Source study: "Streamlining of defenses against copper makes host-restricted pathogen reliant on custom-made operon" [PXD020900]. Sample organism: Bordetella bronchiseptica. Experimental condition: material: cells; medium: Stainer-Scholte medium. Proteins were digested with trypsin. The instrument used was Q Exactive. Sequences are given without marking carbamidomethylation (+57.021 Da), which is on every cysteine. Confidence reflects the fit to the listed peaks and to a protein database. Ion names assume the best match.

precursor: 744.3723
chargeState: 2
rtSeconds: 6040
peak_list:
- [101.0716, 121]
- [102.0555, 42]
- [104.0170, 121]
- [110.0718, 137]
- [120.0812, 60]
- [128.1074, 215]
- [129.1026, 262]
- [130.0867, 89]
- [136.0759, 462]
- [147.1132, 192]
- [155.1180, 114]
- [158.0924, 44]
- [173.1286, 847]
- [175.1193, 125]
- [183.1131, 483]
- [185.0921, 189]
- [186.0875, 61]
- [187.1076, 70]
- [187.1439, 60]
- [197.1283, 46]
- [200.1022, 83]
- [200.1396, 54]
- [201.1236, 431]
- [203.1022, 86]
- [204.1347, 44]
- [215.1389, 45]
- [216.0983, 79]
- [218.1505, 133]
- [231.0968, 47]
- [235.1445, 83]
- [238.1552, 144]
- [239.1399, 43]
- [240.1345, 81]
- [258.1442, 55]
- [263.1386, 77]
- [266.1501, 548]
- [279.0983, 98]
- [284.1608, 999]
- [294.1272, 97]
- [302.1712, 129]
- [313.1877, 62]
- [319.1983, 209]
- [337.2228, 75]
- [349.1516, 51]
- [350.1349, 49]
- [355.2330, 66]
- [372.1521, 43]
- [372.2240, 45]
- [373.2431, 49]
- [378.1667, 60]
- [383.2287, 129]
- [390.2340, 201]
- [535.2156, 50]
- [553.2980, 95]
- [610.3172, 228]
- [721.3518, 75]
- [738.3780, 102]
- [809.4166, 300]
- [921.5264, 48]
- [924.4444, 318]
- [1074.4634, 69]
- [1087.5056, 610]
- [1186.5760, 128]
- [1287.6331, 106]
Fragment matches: {"y1 +K": 147.1132, "y2 +A": 218.1505, "y3 +T": 319.1983, "y4 +A": 390.2340, "y5 +Y": 553.2980, "y6 +G": 610.3172, "y7 +Q": 738.3780, "y8 +A": 809.4166, "y9 +D": 924.4444, "y10 +Y": 1087.5056, "y11 +V": 1186.5760, "y12 +T": 1287.6331, "b2 +VT": 201.1236, "b3 +T": 302.1712, "y1-H2O": 129.1026, "y1-NH3": 130.0867, "y2-H2O": 200.1396, "y4-H2O": 372.2240, "y7-NH3": 721.3518, "b2-H2O": 183.1131, "b3-H2O": 284.1608, "b4-H2O": 383.2287, "a2": 173.1286, "QG-CO internal": 158.0924, "TT-H2O internal": 185.0921, "QG internal": 186.0875, "AQ internal": 200.1022, "TT internal": 203.1022, "VY-CO internal": 235.1445, "VY internal": 263.1386, "YD internal": 279.0983, "QGY internal": 349.1516, "YDA internal": 350.1349, "DAQG internal": 372.1521, "VYD internal": 378.1667, "imm Q": 101.0716, "imm Y": 136.0759}
Peptide: VTTVYDAQGYATAK
Confidence: 0.99
Mods: none
Monoisotopic mass: 1486.7304 Da
Intensity explained: 75%
From protein: Cytochrome c1 family protein (L490_4695, A0ABR4RKC3)
Protein positions: 189-202
Order not shown by the fragments: V1-T2